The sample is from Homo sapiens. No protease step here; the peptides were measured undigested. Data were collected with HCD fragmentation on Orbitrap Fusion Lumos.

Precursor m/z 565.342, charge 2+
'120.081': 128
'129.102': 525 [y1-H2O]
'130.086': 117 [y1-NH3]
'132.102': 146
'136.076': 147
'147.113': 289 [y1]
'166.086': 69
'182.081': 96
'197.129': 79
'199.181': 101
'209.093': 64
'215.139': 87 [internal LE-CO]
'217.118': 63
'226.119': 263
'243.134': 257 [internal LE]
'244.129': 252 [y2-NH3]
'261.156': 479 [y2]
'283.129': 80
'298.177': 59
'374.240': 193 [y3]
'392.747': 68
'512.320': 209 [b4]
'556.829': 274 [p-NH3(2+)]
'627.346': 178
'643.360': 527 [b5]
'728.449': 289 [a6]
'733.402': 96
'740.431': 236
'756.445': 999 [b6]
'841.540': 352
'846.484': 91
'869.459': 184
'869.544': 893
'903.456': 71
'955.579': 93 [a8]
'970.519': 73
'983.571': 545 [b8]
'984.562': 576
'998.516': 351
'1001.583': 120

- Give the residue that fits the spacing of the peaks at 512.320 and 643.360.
  The separation is 131.040, consistent with methionine (M) at residue mass 131.040.

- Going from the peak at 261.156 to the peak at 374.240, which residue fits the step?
  The distance between the peaks is 113.084, which fits the residue mass of leucine or isoleucine (L/I), 113.084.

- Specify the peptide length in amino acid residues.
  9 residues.

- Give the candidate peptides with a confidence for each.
  - RLLEMILNK (prob. 99%)

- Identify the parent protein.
  Aldo-keto reductase family 1 member C2 (AKR1C2, P52895), residues 171 to 179.

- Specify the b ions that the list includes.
  b4, b5, b6 and b8.

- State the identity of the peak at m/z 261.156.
  mz=261.156; ion=y2; description=the last 2 residues (NK), charge 1+

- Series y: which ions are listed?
  y1, y2 and y3.